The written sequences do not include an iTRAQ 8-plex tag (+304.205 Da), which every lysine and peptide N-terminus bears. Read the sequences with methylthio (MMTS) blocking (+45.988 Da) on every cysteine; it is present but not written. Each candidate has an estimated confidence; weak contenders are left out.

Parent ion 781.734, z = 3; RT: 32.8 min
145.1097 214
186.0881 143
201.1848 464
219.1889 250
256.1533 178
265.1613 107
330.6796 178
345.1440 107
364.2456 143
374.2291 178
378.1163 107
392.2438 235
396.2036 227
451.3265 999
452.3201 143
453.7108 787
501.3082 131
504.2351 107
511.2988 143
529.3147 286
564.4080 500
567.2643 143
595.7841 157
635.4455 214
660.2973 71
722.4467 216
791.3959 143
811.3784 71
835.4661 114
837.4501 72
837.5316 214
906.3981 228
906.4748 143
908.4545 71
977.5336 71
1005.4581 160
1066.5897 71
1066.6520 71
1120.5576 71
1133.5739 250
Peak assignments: 451.3265 -> y1, 564.4080 -> y2, 635.4455 -> y3, 1066.5897 -> y7, 392.2438 -> b1, 529.3147 -> b2, 265.1613 -> b2^2, 330.6796 -> b3^2, 791.3959 -> b4, 396.2036 -> b4^2, 906.3981 -> b5, 453.7108 -> b5^2, 567.2643 -> b7^2, 595.7841 -> b8^2, 811.3784 -> b12^2, 511.2988 -> b2-H2O, 256.1533 -> b2-H2O^2, 364.2456 -> a1, 501.3082 -> a2, 186.0881 -> internal QG, 345.1440 -> internal TQD, 378.1163 -> internal MMD
Proposed sequence: SHMMDVQGSTQDSAIK 0.99
Modified residues: only the fixed ones; Monoisotopic mass: 2342.1820 Da; Neutral mass: 2342.180 Da

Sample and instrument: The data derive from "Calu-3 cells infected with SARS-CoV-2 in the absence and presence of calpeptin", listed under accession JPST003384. Species: Homo sapiens. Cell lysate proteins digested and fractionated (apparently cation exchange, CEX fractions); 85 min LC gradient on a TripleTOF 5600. Experimental condition: strain: Calu-3; material: cells. The protease here was trypsin. MS instrument: TripleTOF 5600.